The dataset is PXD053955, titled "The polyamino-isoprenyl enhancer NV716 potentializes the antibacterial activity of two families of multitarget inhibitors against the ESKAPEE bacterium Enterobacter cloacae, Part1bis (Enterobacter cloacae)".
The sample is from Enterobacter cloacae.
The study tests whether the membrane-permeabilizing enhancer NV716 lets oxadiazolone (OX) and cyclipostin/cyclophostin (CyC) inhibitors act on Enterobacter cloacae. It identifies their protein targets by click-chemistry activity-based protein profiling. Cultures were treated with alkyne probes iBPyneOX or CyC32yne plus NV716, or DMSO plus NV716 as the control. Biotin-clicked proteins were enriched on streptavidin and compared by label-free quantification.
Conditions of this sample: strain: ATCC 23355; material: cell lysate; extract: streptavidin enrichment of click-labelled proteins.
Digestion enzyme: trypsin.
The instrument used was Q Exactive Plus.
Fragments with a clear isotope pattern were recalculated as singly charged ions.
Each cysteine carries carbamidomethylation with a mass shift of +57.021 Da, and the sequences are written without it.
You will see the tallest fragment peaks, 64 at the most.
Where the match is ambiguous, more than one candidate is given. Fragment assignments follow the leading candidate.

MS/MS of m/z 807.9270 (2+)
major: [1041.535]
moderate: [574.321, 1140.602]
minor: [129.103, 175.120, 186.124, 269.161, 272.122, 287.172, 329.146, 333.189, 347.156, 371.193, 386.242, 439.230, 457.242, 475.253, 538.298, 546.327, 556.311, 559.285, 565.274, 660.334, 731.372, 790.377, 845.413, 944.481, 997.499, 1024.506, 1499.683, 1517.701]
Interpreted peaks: 175.120 = y1 | 333.189 = y3 | 559.285 = y5 | 660.334 = y6 | 731.372 = y7 | 845.413 = y8 | 944.481 = y9 | 1041.535 = y10 | 1140.602 = y11 | 347.156 = b4 | 475.253 = b5 | 574.321 = b6 | 1024.506 = y10-NH3 | 272.122 = b3-H2O | 329.146 = b4-H2O | 457.242 = b5-H2O | 556.311 = b6-H2O | 546.327 = a6 | 186.124 = int GK | 269.161 = int TGK-H2O | 287.172 = int TGK | 386.242 = int TGKV
Sequence: TSTGKVPVNATPESAR
P(correct): 99%
PTMs: none; Calculated mass: 1613.8373 Da; Precursor error: +1.3 ppm; Intensity explained: 90%; Bonds covered: 10 of 15; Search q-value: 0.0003; Neutral mass: 1613.839 Da; Order not shown by the fragments: T1-G4, P12-E13, S14-A15